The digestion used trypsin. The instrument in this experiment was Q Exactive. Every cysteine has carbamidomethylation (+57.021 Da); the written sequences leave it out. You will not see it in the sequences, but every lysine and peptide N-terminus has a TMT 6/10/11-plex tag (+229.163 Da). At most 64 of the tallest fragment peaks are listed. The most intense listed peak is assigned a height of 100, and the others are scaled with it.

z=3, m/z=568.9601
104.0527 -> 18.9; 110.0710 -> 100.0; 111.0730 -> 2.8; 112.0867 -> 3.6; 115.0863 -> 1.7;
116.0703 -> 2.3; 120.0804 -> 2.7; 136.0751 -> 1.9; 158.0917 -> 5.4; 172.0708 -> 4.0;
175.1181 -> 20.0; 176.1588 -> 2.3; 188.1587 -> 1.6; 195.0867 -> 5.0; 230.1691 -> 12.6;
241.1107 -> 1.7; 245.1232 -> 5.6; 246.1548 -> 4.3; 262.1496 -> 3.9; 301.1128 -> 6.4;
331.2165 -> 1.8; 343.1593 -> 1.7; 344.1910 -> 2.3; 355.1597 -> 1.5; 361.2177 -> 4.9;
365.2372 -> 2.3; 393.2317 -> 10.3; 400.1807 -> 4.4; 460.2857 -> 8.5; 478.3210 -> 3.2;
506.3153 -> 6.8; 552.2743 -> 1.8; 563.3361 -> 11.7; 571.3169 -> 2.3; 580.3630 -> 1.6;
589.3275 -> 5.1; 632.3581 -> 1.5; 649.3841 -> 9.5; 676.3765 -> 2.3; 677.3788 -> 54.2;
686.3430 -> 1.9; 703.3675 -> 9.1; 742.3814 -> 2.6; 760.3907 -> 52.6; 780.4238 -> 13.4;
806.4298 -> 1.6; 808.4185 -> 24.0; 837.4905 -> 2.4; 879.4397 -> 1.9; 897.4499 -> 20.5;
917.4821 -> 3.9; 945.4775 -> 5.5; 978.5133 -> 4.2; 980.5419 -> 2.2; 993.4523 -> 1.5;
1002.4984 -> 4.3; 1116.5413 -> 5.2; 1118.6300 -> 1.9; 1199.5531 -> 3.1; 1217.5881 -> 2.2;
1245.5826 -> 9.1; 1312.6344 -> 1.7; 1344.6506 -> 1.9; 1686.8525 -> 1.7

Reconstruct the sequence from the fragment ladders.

The precursor sits at m/z 568.9601 with charge 3+, so the neutral mass is 1703.858 Da.

Starting from water plus a proton (19.018), the y series reads from the C-terminus:
y1 175.1181: +156.1003 = R
y2 262.1496: +87.0315 = S
y3 361.2177: +99.0681 = V
y4 460.2857: +99.0680 = V
y5 589.3275: +129.0418 = E
y6 703.3675: +114.0400 = N
y7 760.3907: +57.0232 = G
y8 897.4499: +137.0592 = H
y? 1199.5531: +302.1032 = a gap, left open
y? 1312.6344: +113.0813 = L/I
Delta (MH+ - last y): 392.23 = Y with the terminal +229.16

Take a proton (1.007) as the start and read the b series from the N-terminus:
b1 393.2317: +392.2244 = Y with the terminal +229.16
b2 506.3153: +113.0836 = L/I
b3 563.3361: +57.0208 = G
b4 677.3788: +114.0427 = N
b5 808.4185: +131.0397 = M
b6 945.4775: +137.0590 = H
b7 1002.4984: +57.0209 = G
b8 1116.5413: +114.0429 = N
b9 1245.5826: +129.0413 = E
b10 1344.6506: +99.0680 = V
Step from the last b ion to MH+ less water: 342.20 = a gap, left open

Peptide matched to the spectrum: YIGNMHGNEVVSR, computed mass 1703.862 Da. The ladders do not distinguish L from I.

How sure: 0.99
Annotated peaks:
- 110.0710: imm. H
- 677.3788: b4
- 760.3907: y7
- 808.4185: b5
- 897.4499: y8
- 175.1181: y1
- 104.0527: imm. M
- 780.4238: a5
- 230.1691: tag ion
- 563.3361: b3
- 393.2317: b1
- 649.3841: a4
- 703.3675: y6
- 1245.5826: b9
- 460.2857: y4
- 506.3153: b2
- 301.1128: GNE internal
- 245.1232: y2-NH3
- 945.4775: b6
- 158.0917: y1-NH3
- 1116.5413: b8
- 589.3275: y5
- 195.0867: HG internal
- 361.2177: y3
- 400.1807: GNEV internal
- 1002.4984: b7
- 172.0708: GN internal
- 917.4821: a6
- 262.1496: y2
- 112.0867: imm. R-NH3
- 478.3210: a2
- 1199.5531: y11
- 111.0730: imm. H 13C
- 742.3814: y7-H2O
- 365.2372: a1
- 344.1910: y3-NH3
- 571.3169: y5-H2O
- 1217.5881: a9
- 879.4397: y8-H2O
- 1344.6506: b10
- 686.3430: y6-NH3
- 136.0751: imm. Y
- 1312.6344: y12
- 343.1593: NEV internal